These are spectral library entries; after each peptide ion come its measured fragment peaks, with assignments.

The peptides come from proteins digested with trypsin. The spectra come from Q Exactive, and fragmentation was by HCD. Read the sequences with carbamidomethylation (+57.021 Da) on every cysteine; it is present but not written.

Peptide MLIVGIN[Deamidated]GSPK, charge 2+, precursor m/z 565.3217
84.045, 6.3
84.081, 8.8 [Imm-K-NH3]
86.097, 100.0 [Imm-L/I]
101.071, 9.1
102.055, 2.9
104.053, 21.2 [Imm-M]
110.072, 2.9
120.081, 4.2
129.102, 13.0 [y1-H2O]
130.086, 4.1 [y1-NH3]
136.076, 14.1
143.118, 3.3
147.113, 10.0 [y1]
157.134, 8.9
172.115, 20.2
173.128, 8.8
175.119, 3.9
185.129, 5.7
185.165, 16.6 [internal IV-CO]
199.181, 7.4 [internal LI-CO]
201.123, 4.5
213.160, 6.2 [internal IV]
217.137, 97.7 [a2]
226.155, 5.2 [y2-H2O]
227.175, 5.2 [internal LI]
244.165, 25.8 [y2]
245.132, 81.0 [b2]
270.181, 4.0 [internal IVG]
331.197, 6.7 [y3]
358.216, 16.0 [b3]
370.208, 7.2 [y4-H2O]
388.219, 18.1 [y4]
485.235, 4.2 [y5-H2O]
503.246, 25.6 [y5]
616.330, 5.8 [y6]
655.341, 2.9 [y7-H2O]
673.351, 35.6 [y7]
754.410, 4.1 [y8-H2O]
772.419, 30.0 [y8]
885.504, 17.5 [y9]
Confidence: secure